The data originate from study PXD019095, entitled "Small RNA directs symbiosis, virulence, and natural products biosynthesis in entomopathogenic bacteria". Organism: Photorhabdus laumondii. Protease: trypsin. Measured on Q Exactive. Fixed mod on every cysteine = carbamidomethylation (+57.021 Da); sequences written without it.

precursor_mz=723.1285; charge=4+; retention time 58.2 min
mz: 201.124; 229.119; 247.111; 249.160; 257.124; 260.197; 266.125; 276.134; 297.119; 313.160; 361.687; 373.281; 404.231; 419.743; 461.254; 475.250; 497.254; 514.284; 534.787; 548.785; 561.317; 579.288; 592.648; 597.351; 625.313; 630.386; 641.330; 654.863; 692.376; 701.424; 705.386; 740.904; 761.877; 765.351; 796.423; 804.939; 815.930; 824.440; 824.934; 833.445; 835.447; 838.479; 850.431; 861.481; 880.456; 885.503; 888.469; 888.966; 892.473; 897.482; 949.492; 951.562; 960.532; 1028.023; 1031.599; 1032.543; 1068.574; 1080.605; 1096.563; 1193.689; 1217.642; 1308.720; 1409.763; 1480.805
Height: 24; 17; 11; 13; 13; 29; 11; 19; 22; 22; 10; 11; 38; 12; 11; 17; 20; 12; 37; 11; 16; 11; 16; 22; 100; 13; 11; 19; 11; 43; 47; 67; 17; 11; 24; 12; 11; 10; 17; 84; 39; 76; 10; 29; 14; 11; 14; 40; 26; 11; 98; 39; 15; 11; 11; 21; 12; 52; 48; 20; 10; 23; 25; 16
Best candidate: VM(ox)IHQPLGGFQGQATDIEIHAQEILK
Probability correct: 99%
Modifications: oxidation on M2 | Protein's organism: Photorhabdus laumondii | Order taken from the database: V1-M2, I3-H4, Q22-E23, L25-K26
Interpreted peaks: 625.313 b5, 949.492 b9, 833.445 y15++, 838.479 y7, 740.904 y13++, 1080.605 y9, 1096.563 b10, 705.386 y12++, 701.424 y6, 888.966 y16-NH3++, 835.447 b7, 951.562 y8, 260.197 y2, 892.473 b8, 1409.763 y12, 201.124 int DI-CO, 796.423 y14-NH3++, 1308.720 y11, 313.160 b5++, 597.351 y10++, 497.254 b4, 1193.689 y10, 654.863 y11++, 276.134 int FQ, 229.119 int DI, 475.250 b9++, 824.934 y15-NH3++, 1480.805 y13, 561.317 b5-CH4SO, 888.469 y16-H2O++, 630.386 y5, 257.124 int GQA, 1068.574 a10, 804.939 y14++, 419.743 y7++, 247.111 b2, 266.125 int HQ, 641.330 b12++, 373.281 y3, 1028.023 y19++, 885.503 b9-CH4SO, 548.785 b10++, 897.482 y16++, 824.440 y15-H2O++, 1217.642 b12-CH4SO, 361.687 b6++